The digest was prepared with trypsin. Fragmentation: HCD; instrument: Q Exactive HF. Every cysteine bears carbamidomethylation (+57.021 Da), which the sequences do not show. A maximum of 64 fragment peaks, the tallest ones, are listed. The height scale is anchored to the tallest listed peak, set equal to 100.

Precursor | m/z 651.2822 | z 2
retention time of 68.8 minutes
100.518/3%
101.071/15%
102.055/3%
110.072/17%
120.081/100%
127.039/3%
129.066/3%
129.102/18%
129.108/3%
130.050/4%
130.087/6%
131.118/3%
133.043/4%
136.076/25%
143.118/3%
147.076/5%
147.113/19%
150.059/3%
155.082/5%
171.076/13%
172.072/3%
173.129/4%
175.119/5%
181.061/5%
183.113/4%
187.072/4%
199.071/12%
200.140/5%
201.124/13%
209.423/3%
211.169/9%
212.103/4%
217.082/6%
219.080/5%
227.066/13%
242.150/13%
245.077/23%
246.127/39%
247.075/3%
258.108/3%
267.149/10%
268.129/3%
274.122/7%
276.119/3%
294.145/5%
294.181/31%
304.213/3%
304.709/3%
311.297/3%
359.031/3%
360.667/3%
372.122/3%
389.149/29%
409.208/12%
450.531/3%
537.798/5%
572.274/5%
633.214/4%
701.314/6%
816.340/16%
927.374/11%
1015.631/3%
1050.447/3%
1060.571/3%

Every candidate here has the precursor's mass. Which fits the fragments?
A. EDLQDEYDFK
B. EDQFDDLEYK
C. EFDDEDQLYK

A: EDLQDEYDFK.

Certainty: almost certain
Ions assigned: 101.07 is imm(Q), 102.06 is a1, 120.08 is imm(F), 129.10 is y1-H2O, 130.09 is y1-NH3, 136.08 is imm(Y), 147.11 is y1, 217.08 is a2, 227.07 is b2-H2O, 242.15 is LQ internal, 245.08 is b2, 294.18 is y2, 409.21 is y3, 572.27 is y4, 701.31 is y5, 816.34 is y6, 927.37 is y7-NH3